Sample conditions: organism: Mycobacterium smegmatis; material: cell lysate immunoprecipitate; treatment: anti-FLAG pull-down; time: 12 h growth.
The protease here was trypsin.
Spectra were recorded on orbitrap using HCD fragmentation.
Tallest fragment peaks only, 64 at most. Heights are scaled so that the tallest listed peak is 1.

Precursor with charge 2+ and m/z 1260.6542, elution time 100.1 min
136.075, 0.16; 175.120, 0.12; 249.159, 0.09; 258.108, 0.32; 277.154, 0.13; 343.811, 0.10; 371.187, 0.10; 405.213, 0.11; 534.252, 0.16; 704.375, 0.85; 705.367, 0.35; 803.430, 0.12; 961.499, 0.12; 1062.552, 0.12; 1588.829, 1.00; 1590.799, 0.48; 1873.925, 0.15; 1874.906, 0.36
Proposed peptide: YLQELGDLPTNTLTASVPVGFER - 0.90
Chemical formula: C113H178N28O37
Explained intensity: 68%
Bonds covered: 9 of 22
Observed mass: 2519.294 Da
Order not shown by the fragments: Y1-L2, L5-G6, D7-L8, P9-L13, A15-S16, V17-E22
Interpreted peaks: 175.12 [y1], 803.43 [y7], 961.50 [y9], 1062.55 [y10], 1588.83 [y15], 277.15 [b2], 405.21 [b3], 534.25 [b4], 704.38 [b6], 249.16 [a2], 258.11 [int. QE], 136.08 [immonium Y]